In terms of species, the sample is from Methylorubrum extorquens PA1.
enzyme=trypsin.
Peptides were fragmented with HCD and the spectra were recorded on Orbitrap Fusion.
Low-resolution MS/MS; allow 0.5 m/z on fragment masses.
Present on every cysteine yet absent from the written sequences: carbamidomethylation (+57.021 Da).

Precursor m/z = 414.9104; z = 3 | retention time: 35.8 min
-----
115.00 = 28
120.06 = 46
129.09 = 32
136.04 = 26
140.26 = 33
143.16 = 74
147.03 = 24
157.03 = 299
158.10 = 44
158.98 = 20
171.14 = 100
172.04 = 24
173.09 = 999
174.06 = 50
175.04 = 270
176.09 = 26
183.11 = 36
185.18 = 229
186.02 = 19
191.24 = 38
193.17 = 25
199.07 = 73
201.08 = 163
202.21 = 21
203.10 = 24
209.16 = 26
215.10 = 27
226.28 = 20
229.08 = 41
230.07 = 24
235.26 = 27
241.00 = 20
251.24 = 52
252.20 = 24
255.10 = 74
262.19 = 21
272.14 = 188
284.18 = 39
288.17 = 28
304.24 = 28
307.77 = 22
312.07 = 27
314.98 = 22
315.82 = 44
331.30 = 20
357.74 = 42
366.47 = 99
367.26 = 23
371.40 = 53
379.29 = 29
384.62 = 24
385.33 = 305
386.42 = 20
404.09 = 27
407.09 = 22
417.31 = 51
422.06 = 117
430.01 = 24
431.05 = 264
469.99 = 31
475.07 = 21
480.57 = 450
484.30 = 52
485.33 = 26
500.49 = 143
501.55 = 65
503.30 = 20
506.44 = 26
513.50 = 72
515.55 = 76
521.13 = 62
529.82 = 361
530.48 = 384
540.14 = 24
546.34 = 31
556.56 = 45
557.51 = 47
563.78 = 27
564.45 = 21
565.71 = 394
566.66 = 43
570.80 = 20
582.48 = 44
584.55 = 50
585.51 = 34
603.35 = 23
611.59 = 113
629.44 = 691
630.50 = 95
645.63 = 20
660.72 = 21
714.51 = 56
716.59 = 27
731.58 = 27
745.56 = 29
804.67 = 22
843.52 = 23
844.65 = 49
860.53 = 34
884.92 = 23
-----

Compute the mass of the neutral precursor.
1241.709 Da, from (m/z − 1.00728) × 3.

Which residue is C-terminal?
It is arginine (R).

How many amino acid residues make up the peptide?
The peptide is 11 residues long.

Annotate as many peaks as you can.
157.03 → y1-H2O or a2
175.04 → y1
185.18 → b2
284.18 → b3
331.30 → y2
366.47 → y6++
422.06 → y7-H2O++
431.05 → y7++
480.57 → y8++
529.82 → y9++
565.71 → y10++
731.58 → y6
860.53 → y7

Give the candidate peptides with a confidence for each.
LAVVETEGLRR (confidence 99%)

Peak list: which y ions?
y1, y2, y6, y7, y8, y9 and y10.

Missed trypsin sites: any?
Count: 1. Location: after R10.

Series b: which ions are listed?
b2 and b3.